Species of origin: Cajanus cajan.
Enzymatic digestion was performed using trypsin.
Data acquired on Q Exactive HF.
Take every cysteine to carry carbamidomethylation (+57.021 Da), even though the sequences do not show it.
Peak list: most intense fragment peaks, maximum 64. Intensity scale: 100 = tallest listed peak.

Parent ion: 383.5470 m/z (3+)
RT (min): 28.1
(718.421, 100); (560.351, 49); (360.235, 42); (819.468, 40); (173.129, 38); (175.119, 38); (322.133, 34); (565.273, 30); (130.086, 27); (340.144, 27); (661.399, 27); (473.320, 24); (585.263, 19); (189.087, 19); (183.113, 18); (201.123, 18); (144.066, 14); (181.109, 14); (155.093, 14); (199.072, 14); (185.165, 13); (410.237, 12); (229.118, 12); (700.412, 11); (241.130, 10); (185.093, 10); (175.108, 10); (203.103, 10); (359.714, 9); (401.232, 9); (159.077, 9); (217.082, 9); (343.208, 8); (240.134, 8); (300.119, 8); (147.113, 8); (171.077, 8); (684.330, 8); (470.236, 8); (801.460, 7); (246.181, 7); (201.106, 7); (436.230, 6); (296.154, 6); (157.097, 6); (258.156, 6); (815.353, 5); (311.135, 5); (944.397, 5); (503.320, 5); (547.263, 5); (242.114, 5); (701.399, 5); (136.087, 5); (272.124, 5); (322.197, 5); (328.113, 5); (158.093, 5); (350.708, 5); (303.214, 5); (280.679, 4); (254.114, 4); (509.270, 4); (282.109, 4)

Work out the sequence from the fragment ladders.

From precursor m/z 383.5470 and charge 3+, the neutral mass comes to 1147.619 Da.

y series, reading in from the C-terminus, initial value water plus a proton (19.018):
y1 175.119: +156.101 = R
y2 303.214: +128.095 = K
y3 360.235: +57.021 = G
y4 473.320: +113.085 = L/I
y5 560.351: +87.031 = S
y6 661.399: +101.048 = T
y7 718.421: +57.022 = G
y8 819.468: +101.047 = T
MH+ exceeds the last y ion by 329.16, corresponding to residues not identified by this step

Combined: [329.16]TGTSLGKR. These steps give only the mass of each gap. Mass does not tell L from I, so L stands for either.

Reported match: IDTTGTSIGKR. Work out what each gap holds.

IDT weighs 329.159, for the gap of 329.16.
The peptide's calculated mass is 1147.620 Da.

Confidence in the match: 99%
Explained peaks: 158.093 y1-NH3, 159.077 internal-TG, 171.077 internal-TS-H2O, 175.108 internal-TT-CO, 175.119 y1, 185.093 internal-TT-H2O, 189.087 internal-TS, 199.072 internal-DT-H2O, 201.123 a2, 203.103 internal-TT, 217.082 internal-DT, 229.118 b2, 280.679 y5(2+), 303.214 y2, 322.197 y6-H2O(2+), 343.208 y3-NH3, 350.708 y7-H2O(2+), 359.714 y7(2+), 360.235 y3, 401.232 y8-H2O(2+), 410.237 y8(2+), 473.320 y4, 509.270 y10-H2O(2+), 560.351 y5, 661.399 y6, 700.412 y7-H2O, 701.399 y7-NH3, 718.421 y7, 801.460 y8-H2O, 819.468 y8